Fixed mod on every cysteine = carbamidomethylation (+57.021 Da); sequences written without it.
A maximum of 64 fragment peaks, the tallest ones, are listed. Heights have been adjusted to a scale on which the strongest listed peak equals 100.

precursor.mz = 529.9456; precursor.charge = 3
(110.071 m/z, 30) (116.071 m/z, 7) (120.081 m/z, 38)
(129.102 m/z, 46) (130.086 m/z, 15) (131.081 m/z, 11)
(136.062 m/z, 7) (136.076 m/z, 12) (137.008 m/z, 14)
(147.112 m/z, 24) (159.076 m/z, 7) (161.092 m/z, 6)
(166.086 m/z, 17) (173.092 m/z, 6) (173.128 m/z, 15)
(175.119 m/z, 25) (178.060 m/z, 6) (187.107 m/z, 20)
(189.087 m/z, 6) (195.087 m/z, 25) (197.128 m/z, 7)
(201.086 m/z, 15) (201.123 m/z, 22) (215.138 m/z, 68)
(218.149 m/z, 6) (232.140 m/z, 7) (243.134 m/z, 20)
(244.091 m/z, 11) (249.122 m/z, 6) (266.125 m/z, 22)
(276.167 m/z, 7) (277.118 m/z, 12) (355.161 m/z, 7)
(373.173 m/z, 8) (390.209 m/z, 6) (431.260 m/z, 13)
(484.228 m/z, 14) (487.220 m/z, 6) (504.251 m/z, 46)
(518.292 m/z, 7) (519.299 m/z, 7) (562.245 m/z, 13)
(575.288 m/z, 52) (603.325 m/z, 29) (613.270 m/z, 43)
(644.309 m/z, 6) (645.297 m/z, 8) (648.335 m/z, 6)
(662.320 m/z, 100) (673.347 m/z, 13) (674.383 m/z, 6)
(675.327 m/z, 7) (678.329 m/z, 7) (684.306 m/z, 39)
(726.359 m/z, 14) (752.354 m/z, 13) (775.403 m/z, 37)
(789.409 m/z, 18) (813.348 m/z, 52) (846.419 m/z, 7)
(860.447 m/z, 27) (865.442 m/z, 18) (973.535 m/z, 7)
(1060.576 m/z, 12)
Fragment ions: y1 +K 147.112, y2 +A 218.149, y4 +VN 431.260, y6 +KD 674.383, y7 +D 789.409, y8 +A 860.447, y9 +L 973.535, y13²⁺ 673.347, b2 +LE 243.134, y1-H2O 129.102, y1-NH3 130.086, y2-NH3 201.123, a2 215.138, internal GDLS 373.173
Possible sequences:
1. LEGDLSLADKDVNAK | high
PTMs: none
Monoisotopic mass: 1586.8152 Da
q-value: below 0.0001
Protein: AHNAK nucleoprotein 2 (AHNAK2, A0A5F7ZVU6)
Location: 4294-4308
Measured neutral mass: 1586.815 Da
Residues whose order the peaks leave open: L1-E2, G3-S6, K10-D11, V12-N13
Further peaks fit a co-eluting peptide: HQAFEAELSANQSR (3+, m/z 529.92): y1 175.119, b2 266.125, y3 390.209, b4 484.228, y4 504.251, y5 575.288, b5 613.270, y6 662.320, b6 684.306, y7 775.403, b7 813.348

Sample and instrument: Species listed for the study: Macaca mulatta and Rattus norvegicus. Sample details: material: dorsolateral prefrontal cortex; time: 28.6 years of age; age group: aged; extract: heat-stable fraction, total lysate (unenriched). The protease used was trypsin. The experiment used Q Exactive as its mass spectrometer.